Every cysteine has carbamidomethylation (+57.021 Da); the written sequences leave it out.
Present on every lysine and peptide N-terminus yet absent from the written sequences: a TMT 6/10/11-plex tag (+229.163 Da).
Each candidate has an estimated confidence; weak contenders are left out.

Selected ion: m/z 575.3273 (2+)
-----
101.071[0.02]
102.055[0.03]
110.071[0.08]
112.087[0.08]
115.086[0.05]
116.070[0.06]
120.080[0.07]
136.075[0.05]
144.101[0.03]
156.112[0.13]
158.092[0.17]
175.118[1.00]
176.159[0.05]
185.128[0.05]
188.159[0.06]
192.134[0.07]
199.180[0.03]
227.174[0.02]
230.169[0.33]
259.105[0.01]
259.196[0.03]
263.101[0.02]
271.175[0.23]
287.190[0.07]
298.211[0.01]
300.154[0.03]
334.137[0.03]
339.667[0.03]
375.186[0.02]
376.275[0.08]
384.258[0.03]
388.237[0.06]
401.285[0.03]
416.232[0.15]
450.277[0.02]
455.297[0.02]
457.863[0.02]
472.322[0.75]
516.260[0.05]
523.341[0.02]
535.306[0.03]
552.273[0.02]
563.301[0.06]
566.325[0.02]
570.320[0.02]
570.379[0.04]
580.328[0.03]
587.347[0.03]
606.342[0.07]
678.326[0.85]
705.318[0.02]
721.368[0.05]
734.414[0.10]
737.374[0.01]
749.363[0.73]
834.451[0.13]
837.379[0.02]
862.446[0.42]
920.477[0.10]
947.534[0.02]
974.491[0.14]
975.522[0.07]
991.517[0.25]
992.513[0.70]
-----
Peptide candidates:
* GEFDALLR - 99%
Modified residues: only the fixed ones
Chemical formula: C49[13C]4H85N12[15N]O15
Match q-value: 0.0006
Organism: Nematostella vectensis
Observed mass: 1148.640 Da
Order taken from the database: none
Labelled peaks:
-----
101.071[0.02] unassigned
102.055[0.03] Imm-E
110.071[0.08] unassigned
112.087[0.08] Imm-R-NH3
115.086[0.05] unassigned
116.070[0.06] unassigned
120.080[0.07] Imm-F
136.075[0.05] unassigned
144.101[0.03] unassigned
156.112[0.13] unassigned
158.092[0.17] y1-NH3
175.118[1.00] y1
176.159[0.05] unassigned
185.128[0.05] internal AL
188.159[0.06] unassigned
192.134[0.07] unassigned
199.180[0.03] internal LL-CO
227.174[0.02] internal LL
230.169[0.33] intact tag
259.105[0.01] unassigned
259.196[0.03] a1
263.101[0.02] internal FD
271.175[0.23] y2-NH3
287.190[0.07] b1
298.211[0.01] internal ALL
300.154[0.03] internal DAL
334.137[0.03] internal FDA
339.667[0.03] unassigned
375.186[0.02] unassigned
376.275[0.08] unassigned
384.258[0.03] y3-NH3
388.237[0.06] a2
401.285[0.03] y3
416.232[0.15] b2
450.277[0.02] unassigned
455.297[0.02] y4-NH3
457.863[0.02] unassigned
472.322[0.75] y4
516.260[0.05] unassigned
523.341[0.02] unassigned
535.306[0.03] a3
552.273[0.02] unassigned
563.301[0.06] b3
566.325[0.02] unassigned
570.320[0.02] y5-NH3
570.379[0.04] unassigned
580.328[0.03] unassigned
587.347[0.03] y5
606.342[0.07] unassigned
678.326[0.85] b4
705.318[0.02] unassigned
721.368[0.05] a5
734.414[0.10] y6
737.374[0.01] unassigned
749.363[0.73] b5
834.451[0.13] a6
837.379[0.02] unassigned
862.446[0.42] b6
920.477[0.10] unassigned
947.534[0.02] a7
974.491[0.14] unassigned
975.522[0.07] b7
991.517[0.25] unassigned
992.513[0.70] unassigned
-----

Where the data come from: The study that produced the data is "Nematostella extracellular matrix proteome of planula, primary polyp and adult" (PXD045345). Sample: Nematostella vectensis. Conditions of this sample: material: decellularized mesoglea (extracellular matrix). Digestion of the proteins employed trypsin. Data were collected on Q Exactive.